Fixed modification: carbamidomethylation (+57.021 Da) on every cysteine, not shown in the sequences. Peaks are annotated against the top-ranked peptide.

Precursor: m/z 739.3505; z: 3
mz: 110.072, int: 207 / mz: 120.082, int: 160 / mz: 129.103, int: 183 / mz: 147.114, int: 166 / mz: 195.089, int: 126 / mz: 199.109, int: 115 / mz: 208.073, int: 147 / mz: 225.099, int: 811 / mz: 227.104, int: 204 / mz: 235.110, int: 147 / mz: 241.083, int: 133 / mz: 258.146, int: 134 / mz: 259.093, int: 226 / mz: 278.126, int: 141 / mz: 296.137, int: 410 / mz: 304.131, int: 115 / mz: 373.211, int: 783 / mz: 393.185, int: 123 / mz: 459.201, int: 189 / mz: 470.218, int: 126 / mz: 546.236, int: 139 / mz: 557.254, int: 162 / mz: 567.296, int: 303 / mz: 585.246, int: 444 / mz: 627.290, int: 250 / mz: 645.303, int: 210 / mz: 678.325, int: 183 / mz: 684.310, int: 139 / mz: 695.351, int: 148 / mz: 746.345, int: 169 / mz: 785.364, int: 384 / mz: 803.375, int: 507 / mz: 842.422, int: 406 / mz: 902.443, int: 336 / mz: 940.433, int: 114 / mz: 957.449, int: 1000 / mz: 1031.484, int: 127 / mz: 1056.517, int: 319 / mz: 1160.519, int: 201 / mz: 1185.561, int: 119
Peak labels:
110.072: immonium H
120.082: immonium F
129.103: y(1)-H2O
147.114: y(1)
195.089: internal GH
199.109: internal PE-CO
225.099: b(2)
227.104: internal PE
235.110: internal AY
241.083: internal EE-H2O
258.146: y(2)-H2O
259.093: internal EE
278.126: b(3)-H2O
296.137: b(3)
373.211: y(3)
393.185: b(8)-H2O 2+
459.201: b(4)
470.218: y(8)-H2O 2+
546.236: b(5)
567.296: y(5)
627.290: b(6)-H2O
645.303: b(6)
678.325: y(6)-NH3
695.351: y(6)
746.345: b(7)
785.364: b(8)-H2O
803.375: b(8)
842.422: y(7)
902.443: b(9)
957.449: y(8)
1031.484: b(10)
1056.517: y(9)
1160.519: b(11)
1185.561: y(10)
Sequence: SHAYSVTGVEEVN(deam)FQGHPEK
Confidence: confident, 99%
Competing matches: none found
Modified residues: deamidation on N13; Chemical formula: C97H142N26O34; Calculated mass: 2215.0182 Da; Mass error: +5.2 ppm; Protein match: Calpain-8 (CAPN8, A6NHC0); Residues: 261-280; Species: Homo sapiens; Neutral mass: 2215.030 Da; Residues the ladder does not order: S1-H2, G16-H17, P18-E19

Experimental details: Species of origin: Homo sapiens. Protease for the digest: trypsin. The data were collected using HCD fragmentation.